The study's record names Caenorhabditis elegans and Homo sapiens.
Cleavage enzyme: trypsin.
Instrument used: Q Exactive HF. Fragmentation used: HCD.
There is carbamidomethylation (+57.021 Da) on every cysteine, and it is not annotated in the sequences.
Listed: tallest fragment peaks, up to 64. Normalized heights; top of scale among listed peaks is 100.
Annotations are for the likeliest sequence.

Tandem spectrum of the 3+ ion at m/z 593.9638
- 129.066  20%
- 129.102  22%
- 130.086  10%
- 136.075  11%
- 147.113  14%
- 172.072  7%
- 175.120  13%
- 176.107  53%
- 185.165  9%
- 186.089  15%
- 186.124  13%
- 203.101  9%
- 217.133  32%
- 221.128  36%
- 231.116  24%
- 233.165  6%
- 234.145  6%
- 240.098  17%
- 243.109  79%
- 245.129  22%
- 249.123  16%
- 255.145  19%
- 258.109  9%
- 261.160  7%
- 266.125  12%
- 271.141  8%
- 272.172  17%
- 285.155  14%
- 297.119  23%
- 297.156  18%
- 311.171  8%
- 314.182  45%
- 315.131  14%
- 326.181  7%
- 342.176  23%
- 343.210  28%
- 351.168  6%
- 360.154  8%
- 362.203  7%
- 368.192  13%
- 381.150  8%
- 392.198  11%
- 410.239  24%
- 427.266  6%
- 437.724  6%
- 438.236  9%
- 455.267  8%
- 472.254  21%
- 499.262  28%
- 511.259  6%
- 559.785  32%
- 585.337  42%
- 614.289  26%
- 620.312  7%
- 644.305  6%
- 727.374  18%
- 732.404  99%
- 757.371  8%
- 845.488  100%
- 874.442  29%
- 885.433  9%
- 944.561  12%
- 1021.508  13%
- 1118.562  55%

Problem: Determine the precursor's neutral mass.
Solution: The calculation (m/z − 1.00728) × 3 returns 1778.870 Da.

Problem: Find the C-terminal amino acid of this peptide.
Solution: Lysine (K)

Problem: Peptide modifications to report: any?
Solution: No modification to report.

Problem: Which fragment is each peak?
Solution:
y1: 147.11
y2: 234.15
y3: 362.20
y4: 499.26
y5: 614.29
y6: 727.37
y7: 874.44
y7(2+): 437.72
y8: 1021.51
y8(2+): 511.26
y9: 1118.56
y9(2+): 559.79
b2: 249.12
y1-H2O: 129.10
y1-NH3: 130.09
y13-H2O(2+): 757.37
b2-H2O: 231.12
b3-H2O: 360.15
b6-H2O: 644.31
a2: 221.13
internal-QGV: 285.16
internal-EQG-H2O: 297.12
internal-EQG: 315.13
internal-DHQ: 381.15
internal-PFF: 392.20

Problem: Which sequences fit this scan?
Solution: FTEQGVPFFIDHQSK (confidence 99%)
Looks chimeric with: AGNVLFLEAPR, charge 2, m/z 593.84; its peaks: b2 129.07, y1 175.12, b3 243.11, y2 272.17, b4 342.18, y3 343.21, y4 472.25, y5 585.34, y6 732.40, y7 845.49, y8 944.56